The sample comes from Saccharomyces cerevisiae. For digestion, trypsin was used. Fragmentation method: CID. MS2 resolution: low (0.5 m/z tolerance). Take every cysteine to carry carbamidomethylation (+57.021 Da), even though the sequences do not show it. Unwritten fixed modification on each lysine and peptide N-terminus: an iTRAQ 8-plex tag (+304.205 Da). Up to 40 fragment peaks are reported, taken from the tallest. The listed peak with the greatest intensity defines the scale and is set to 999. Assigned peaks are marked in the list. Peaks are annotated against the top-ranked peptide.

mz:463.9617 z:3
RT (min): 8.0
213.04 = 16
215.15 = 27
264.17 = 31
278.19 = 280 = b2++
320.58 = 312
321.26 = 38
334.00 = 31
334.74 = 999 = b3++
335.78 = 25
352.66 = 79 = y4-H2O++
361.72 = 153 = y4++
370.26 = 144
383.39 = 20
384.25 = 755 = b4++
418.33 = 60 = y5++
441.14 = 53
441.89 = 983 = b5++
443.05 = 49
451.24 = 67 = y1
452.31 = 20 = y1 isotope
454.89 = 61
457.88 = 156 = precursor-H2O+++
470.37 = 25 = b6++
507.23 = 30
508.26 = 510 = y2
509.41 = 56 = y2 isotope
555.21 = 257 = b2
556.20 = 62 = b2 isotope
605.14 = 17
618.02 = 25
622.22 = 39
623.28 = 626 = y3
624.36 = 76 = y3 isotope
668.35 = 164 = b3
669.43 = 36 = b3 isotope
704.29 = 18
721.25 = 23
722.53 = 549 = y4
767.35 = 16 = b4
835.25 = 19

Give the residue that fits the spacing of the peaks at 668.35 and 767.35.
With a residue mass of 99.07, valine (V) matches the gap of 99.00.

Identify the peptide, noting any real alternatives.
HIIVDGK (confidence 99%)